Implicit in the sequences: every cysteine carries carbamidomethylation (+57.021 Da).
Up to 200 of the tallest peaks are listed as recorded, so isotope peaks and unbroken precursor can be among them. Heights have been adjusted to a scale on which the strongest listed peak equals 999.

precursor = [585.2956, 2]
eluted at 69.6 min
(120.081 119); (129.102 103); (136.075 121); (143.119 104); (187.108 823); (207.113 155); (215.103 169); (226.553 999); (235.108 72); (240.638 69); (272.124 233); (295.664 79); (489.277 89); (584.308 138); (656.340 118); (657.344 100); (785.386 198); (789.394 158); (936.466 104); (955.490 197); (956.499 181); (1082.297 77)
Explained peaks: y6 at 656.340, y7 at 785.386, y9 at 955.490, b2 at 215.103, b3 at 272.124, y1-H2O at 129.102, a2 at 187.108, internal-YA-CO at 207.113, internal-YA at 235.108, immonium F at 120.081, immonium Y at 136.075, y6 isotope at 657.344, y9 isotope at 956.499
Best hit: DVGLEGYAAFK (very likely)
Modifications: none | Elemental formula: C54H80N12O17 | Monoisotopic mass: 1168.5764 Da | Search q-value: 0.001 | Protein match: Amino acid/amide ABC transporter substrate-binding protein, HAAT family (Ferpe_0633, H9UB69) | Organism: Fervidobacterium pennivorans | Neutral mass: 1168.577 Da

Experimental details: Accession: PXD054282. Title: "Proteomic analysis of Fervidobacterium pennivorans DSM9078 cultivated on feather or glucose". Taxon: Fervidobacterium pennivorans DSM 9078. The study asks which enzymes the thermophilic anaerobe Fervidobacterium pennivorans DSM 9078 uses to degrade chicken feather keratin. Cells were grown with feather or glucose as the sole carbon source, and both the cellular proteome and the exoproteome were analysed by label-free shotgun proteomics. Recorded for this sample: strain: DSM 9078; genome: CP003260. Proteins were subjected to digestion with trypsin. MS/MS acquired on Orbitrap Exploris 480.